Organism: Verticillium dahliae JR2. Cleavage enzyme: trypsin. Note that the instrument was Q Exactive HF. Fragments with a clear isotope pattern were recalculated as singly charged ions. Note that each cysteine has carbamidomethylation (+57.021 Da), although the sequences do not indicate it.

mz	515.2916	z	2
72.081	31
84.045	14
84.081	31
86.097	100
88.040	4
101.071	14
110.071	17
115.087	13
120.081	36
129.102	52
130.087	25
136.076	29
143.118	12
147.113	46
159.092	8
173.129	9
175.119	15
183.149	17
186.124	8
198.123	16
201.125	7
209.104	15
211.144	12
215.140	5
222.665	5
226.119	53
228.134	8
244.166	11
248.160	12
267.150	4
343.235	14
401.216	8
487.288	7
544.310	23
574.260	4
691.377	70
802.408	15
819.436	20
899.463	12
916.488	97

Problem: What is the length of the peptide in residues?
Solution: A total of 10 residues.

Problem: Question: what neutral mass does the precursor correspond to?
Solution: M = (m/z − 1.00728) × 2 = 1028.569 Da.

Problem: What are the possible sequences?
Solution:
- IPQFGGSPVK [near certain]

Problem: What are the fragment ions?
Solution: 72.081 (imm(V)), 84.045 (imm(Q-NH3)), 84.081 (imm(K-NH3)), 86.097 (imm(L/I)), 101.071 (imm(Q)), 120.081 (imm(F)), 129.102 (y1-H2O), 130.087 (y1-NH3), 147.113 (y1), 183.149 (a2), 198.123 (internal PQ-CO), 211.144 (b2), 226.119 (internal PQ), 343.235 (y3), 401.216 (y8-H2O^2), 487.288 (y5), 544.310 (y6), 574.260 (internal PQFGGS), 691.377 (y7), 802.408 (y8-NH3), 819.436 (y8), 899.463 (y9-NH3), 916.488 (y9)

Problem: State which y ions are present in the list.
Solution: y1, y3, y5, y6, y7, y8 and y9.

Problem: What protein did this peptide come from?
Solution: 10 kDa heat shock protein (BJF96_g10250, A0A2J8FH38), residues 75 to 84.